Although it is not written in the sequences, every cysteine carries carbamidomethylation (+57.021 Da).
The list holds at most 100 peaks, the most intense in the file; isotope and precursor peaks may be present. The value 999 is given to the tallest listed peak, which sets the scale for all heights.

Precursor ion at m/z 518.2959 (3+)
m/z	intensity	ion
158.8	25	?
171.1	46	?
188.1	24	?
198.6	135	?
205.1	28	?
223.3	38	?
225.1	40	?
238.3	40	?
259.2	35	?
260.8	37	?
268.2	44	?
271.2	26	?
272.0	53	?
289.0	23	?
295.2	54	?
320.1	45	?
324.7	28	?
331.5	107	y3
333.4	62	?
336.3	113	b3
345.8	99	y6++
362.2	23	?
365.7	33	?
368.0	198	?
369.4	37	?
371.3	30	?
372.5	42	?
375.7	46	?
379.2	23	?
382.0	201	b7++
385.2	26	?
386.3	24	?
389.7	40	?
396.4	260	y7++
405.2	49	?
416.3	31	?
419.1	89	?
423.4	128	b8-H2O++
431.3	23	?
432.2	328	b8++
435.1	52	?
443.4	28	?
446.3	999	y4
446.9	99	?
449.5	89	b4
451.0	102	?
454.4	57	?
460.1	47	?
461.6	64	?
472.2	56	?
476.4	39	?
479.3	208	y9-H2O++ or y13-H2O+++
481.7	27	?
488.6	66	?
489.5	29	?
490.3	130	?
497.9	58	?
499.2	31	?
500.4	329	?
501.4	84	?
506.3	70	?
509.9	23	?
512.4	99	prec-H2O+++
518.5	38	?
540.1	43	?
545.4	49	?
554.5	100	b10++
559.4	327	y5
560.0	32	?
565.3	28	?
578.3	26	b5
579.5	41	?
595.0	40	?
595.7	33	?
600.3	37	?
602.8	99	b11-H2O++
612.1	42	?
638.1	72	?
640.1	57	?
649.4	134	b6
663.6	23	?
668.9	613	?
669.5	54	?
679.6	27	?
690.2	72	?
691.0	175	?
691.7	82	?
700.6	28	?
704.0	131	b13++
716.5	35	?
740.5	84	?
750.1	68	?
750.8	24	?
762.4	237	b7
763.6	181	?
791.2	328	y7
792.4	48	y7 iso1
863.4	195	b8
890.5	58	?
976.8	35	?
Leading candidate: VVHIEALTMLDLAK
Reliability: 0.99
Alternatives: none
Modifications: none
Calculated mass: 1551.8695 Da
Error: -2.3 ppm
Intensity explained: 46%
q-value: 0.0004
Precursor neutral mass: 1551.866 Da
Stretches of unproven order: V1-H3, L12-A13

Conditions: The study's record names Acetobacterium wieringae and Anaerotignum neopropionicum DSM 3847. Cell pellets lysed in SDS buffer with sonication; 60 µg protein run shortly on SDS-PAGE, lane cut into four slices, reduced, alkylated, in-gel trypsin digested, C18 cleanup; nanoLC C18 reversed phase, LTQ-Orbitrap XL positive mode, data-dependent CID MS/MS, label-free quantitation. The peptides result from digestion with trypsin. Note that fragmentation was by CID. Expect fragment mass errors of up to 0.5 m/z.